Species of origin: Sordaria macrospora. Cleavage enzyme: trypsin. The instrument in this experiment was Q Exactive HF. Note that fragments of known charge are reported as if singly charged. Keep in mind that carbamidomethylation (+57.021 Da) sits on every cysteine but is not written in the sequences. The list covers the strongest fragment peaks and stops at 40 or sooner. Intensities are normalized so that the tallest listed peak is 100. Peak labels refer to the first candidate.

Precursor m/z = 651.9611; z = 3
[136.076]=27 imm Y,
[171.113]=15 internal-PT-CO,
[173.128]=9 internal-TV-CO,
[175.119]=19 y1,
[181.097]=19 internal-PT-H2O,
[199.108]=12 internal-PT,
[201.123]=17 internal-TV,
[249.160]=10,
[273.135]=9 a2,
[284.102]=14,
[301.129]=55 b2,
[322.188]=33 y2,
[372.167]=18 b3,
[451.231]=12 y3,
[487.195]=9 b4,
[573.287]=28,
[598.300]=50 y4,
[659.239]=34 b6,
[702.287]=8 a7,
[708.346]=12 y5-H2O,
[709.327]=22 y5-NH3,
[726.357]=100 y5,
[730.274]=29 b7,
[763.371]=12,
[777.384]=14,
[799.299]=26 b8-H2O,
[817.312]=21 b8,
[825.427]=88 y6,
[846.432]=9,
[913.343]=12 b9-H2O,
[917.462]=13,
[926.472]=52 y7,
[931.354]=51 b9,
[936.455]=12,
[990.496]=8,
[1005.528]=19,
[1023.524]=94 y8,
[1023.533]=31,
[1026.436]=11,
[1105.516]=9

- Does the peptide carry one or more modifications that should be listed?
  Yes, deamidation on N4.

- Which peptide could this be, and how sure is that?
  YHAN(+0.98)GDASNPTVQFEFR
Posterior probability: 98%

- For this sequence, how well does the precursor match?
  The calculated m/z is 651.9624, so the error is -2.0 ppm.